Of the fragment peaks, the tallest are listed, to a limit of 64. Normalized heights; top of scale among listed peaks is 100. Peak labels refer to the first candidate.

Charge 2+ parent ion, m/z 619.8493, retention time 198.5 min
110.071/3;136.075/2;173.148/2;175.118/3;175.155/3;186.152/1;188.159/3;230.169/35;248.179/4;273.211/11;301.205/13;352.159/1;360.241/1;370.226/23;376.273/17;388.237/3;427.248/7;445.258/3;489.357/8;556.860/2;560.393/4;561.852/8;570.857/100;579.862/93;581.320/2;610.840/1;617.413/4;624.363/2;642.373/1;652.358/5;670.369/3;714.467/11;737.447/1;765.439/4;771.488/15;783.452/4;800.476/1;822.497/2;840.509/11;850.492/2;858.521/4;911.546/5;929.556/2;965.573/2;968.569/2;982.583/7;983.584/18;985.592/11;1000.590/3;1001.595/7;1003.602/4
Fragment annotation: cleaved tag = 230.169 | a1 = 273.211 | b1 = 301.205 | b2-98 = 370.226 | y1 = 376.273 | b3-98 = 427.248 | y2 = 489.357 | y3 = 560.393 | precursor-98^2 = 570.857 | b5-98 = 581.320 | precursor-18^2 = 610.840 | y4 = 617.413 | b6-98 = 652.358 | y5 = 714.467 | b7-98 = 765.439 | y6 = 771.488 | y7-98 = 840.509
ID: [TMT6plex]-AS[Phospho]GPGALK[TMT6plex]
Est. probability: 99%
Modified residues: a TMT 6/10/11-plex tag on the N-terminus, phosphorylation on S2 and a TMT 6/10/11-plex tag on K8; Formula: C46[13C]8H94N11[15N]2O17P; Calculated monoisotopic mass: 1237.6837 Da; Bond coverage: 7 of 7; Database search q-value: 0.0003; Protein's organism: Chlamydomonas reinhardtii; Observed mass: 1237.684 Da

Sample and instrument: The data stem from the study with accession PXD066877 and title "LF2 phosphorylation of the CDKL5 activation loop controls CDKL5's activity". Sample source (organism): Chlamydomonas reinhardtii. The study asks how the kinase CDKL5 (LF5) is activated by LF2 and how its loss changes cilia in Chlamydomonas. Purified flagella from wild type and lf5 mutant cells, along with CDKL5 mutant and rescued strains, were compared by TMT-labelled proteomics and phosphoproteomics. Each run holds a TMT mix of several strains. Recorded for this sample: method: TMT 6-plex, Q Exactive Plus. For digestion, trypsin was used. Precursor fragmentation: HCD.